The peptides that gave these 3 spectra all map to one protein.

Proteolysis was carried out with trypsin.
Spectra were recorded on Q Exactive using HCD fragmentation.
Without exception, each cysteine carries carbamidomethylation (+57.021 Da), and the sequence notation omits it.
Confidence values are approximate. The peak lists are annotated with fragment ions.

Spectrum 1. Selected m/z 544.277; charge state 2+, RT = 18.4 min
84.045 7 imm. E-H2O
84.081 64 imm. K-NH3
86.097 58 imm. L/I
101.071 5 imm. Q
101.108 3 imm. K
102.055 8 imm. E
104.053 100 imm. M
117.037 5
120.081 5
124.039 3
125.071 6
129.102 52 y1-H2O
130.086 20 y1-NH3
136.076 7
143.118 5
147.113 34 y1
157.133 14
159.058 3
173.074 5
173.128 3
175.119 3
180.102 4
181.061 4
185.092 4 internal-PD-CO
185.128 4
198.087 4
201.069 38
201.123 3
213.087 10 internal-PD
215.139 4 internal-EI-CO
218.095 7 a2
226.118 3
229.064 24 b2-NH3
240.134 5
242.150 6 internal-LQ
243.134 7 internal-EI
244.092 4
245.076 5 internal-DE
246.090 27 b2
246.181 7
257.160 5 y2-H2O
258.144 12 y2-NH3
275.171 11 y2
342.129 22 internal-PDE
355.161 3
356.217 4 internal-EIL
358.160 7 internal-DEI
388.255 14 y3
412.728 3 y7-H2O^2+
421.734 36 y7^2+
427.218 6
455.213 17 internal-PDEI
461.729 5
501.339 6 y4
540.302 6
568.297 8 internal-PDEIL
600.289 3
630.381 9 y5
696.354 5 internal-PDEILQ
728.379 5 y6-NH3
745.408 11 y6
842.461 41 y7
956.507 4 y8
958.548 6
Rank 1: MNPDEILQK
How sure: firm

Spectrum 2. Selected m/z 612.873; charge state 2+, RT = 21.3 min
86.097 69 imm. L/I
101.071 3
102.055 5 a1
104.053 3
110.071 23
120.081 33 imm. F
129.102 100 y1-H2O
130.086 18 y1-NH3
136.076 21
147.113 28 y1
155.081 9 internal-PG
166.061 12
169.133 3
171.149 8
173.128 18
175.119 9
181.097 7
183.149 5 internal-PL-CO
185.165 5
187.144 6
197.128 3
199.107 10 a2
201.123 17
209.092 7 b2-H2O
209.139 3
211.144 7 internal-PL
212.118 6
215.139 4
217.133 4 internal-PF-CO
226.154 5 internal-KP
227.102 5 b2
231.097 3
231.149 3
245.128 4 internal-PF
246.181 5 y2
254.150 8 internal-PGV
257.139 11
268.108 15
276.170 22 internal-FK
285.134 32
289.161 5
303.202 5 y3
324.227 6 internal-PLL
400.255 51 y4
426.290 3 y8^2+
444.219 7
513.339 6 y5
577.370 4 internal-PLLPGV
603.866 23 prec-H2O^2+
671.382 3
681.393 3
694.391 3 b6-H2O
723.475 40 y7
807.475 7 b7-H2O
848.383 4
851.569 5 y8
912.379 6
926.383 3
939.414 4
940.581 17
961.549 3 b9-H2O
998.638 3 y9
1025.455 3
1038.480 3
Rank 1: EPFKPLLPGVK
How sure: firm

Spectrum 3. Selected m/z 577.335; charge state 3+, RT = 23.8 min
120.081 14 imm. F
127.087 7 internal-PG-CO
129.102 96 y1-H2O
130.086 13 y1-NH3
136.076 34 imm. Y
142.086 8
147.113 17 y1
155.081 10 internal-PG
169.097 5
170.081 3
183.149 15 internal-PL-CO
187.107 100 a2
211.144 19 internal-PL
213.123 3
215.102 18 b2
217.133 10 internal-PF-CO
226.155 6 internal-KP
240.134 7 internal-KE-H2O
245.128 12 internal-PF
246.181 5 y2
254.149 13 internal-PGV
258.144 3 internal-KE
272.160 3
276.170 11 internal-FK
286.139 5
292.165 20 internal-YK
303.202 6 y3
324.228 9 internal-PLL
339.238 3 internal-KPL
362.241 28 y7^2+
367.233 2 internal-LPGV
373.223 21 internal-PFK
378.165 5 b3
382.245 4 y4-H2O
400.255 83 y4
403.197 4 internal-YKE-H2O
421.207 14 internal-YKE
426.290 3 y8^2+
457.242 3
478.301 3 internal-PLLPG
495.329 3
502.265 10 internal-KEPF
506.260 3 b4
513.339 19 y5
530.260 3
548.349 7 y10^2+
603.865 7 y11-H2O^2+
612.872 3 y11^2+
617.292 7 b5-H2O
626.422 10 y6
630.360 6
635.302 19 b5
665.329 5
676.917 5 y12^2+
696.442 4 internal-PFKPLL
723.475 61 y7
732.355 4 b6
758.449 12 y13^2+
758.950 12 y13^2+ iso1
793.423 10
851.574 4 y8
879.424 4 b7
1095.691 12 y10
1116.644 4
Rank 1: DVYKEPFKPLLPGVK
How sure: firm

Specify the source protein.
Putrescine aminotransferase (Putrescine--2-oxoglutaricacid transaminase) (PATase) (PAT) (COPRO5265_0652, B5Y8A4, Coprothermobacter proteolyticus).

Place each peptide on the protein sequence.
MNPDEILQK (1-9), DVYKEPFKPLLPGVK (152-166), EPFKPLLPGVK (156-166).

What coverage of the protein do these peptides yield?
The sequence coverage is 24 of 413 residues, equal to 6%.